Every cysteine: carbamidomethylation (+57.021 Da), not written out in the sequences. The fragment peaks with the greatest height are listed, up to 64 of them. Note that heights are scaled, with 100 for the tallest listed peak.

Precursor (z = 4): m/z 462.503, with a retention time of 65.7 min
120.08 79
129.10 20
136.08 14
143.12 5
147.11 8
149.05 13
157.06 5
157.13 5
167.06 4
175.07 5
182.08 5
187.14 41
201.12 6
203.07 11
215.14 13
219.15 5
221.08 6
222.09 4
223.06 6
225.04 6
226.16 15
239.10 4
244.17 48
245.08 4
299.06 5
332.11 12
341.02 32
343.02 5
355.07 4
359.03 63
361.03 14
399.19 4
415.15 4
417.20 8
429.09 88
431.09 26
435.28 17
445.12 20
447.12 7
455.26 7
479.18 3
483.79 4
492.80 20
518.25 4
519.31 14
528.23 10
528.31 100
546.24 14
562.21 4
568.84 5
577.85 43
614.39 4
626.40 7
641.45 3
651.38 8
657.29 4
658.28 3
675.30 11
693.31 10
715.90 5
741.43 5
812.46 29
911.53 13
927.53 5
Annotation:
ion	m/z
y1 +K	147.11
y2 +P	244.17
y5 +RLK	641.45
y7^2 +ID	435.28
y8^2 +D	492.80
y9^2 +A	528.31
y10^2 +V	577.85
y11^2 +F	651.38
y12^2 +E	715.90
b2 +TL	215.14
b4 +SD	417.20
b5 +E	546.24
b6 +F	693.31
y1-18	129.10
y2-18	226.16
y8-18^2	483.79
y9-18^2	519.31
y10-18^2	568.84
b4-18	399.19
b5-18	528.23
b6-18	675.30
a2	187.14
a5	518.25
SD-28 internal	175.07
LS internal	201.12
SD internal	203.07
DE internal	245.08
SDE internal	332.11
SDEF internal	479.18
imm F	120.08
Candidate peptides:
* TLSDEFVADIDRLKPK: 99%
Formula: C82H135N21O27
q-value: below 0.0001
Observed mass: 1845.983 Da

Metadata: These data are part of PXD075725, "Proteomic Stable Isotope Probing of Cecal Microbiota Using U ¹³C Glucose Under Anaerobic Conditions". Conditions of this sample: organism: mouse cecal microbiota; treatment: 100% U-13C glucose labelling; medium: deoxygenated M9 medium with 0.3 g/L sodium thioglycolate; setting: anaerobic incubation. Digestion of the proteins employed trypsin. Fragment spectra were generated by HCD and measured on Orbitrap Fusion Lumos.